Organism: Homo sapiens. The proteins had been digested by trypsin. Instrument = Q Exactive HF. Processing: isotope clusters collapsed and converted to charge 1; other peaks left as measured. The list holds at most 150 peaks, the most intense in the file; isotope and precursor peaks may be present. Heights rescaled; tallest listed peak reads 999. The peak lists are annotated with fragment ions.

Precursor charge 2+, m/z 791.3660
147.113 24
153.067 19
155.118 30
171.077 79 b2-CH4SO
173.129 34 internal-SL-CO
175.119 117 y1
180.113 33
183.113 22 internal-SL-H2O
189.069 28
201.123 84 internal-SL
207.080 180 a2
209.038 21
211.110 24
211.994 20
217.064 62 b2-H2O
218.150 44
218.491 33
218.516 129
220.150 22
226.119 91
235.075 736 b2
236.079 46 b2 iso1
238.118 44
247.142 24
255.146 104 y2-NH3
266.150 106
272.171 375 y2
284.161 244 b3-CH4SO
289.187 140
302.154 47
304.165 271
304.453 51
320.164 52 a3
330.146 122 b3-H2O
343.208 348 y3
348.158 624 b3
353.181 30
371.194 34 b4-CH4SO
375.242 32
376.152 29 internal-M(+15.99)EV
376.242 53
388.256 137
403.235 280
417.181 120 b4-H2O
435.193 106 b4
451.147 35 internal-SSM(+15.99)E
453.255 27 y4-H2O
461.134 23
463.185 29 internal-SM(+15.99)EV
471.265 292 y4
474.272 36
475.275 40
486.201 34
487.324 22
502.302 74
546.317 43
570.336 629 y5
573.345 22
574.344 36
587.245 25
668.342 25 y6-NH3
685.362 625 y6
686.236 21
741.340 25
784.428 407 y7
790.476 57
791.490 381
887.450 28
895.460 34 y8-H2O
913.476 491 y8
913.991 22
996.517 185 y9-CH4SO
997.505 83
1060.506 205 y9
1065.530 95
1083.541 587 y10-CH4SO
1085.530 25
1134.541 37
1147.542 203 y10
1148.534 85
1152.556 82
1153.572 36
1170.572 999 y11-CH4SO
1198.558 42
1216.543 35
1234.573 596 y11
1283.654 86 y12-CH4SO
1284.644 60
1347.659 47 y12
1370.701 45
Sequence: M(+15.99)SLSSM(+15.99)EVDVQAPR
Certainty: 99%
Modified residues: oxidation on M1 and oxidation on M6 | Elemental formula: C63H108N18O25S2 | Theoretical neutral mass: 1580.7174 Da | Precursor error: +0.0 ppm | Share of listed intensity explained: 74% | Backbone bonds with an ion: 12 of 13 | Organism: Homo sapiens | Measured neutral mass: 1580.717 Da | Residues the ladder does not order: M1-S2